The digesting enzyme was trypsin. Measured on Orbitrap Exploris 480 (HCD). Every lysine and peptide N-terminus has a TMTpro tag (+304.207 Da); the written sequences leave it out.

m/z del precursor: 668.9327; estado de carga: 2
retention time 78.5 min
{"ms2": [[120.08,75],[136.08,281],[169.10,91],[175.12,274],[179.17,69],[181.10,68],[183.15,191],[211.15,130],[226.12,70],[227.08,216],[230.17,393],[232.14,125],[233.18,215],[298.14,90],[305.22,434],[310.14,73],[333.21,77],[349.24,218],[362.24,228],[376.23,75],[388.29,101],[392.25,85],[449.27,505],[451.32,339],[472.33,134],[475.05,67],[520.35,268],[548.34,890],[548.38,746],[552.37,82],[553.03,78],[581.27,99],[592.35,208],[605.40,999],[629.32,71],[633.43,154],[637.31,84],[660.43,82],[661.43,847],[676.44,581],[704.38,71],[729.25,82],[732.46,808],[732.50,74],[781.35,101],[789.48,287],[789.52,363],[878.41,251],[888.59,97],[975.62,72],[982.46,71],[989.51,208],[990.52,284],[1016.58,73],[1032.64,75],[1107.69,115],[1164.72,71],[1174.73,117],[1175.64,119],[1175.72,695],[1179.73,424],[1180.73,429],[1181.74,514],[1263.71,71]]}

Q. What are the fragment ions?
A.
- int. AGP, 226.12
- tag ion, 305.22
- b1, 362.24
- b2, 449.27
- y1, 451.32
- a3, 520.35
- b3, 548.34
- y2, 548.38
- y3, 605.40
- a4, 633.43
- b4, 661.43
- y4, 676.44
- b5, 732.46
- b6, 789.48
- y5, 789.52
- y6, 888.59
- y7, 975.62

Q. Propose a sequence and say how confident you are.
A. {"GSVLAGPK": 0.99}